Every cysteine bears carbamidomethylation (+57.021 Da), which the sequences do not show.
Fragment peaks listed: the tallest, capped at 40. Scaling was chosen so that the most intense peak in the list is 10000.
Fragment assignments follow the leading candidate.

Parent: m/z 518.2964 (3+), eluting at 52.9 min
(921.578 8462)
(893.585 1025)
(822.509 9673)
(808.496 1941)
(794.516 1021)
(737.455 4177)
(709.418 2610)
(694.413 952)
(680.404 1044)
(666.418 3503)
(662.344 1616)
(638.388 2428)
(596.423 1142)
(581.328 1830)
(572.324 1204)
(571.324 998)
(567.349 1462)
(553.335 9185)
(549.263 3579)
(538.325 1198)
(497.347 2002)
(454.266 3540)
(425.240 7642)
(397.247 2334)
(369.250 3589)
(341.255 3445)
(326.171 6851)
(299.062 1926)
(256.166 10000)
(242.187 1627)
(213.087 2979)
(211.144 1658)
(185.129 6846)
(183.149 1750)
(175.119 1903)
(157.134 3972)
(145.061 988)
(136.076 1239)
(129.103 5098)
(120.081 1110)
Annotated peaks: [(175.119, "y1 +R"), (549.263, "y5"), (662.344, "y6 +L"), (145.061, "b2 +SG")]
Likeliest peptide: SGAPIVPVAVLGSTER
Confidence: 90%
Other possibilities: n/a
Elemental formula: C68H117N19O22 | Theoretical neutral mass: 1551.8621 Da | Error: +3.4 ppm | Explained intensity: 6% | Source protein: 1-acyl-sn-glycerol-3-phosphate acyltransferase (OGH68_07575, A0ABY6IHE2) | Order not fixed by the main ion series: S1-G2, A3-V10, G12-E15

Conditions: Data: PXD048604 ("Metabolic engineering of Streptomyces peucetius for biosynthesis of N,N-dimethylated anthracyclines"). The sample originates from Streptomyces peucetius subsp. caesius. Protein cleavage by trypsin. Mass spectrometer Q Exactive HF, fragmentation HCD.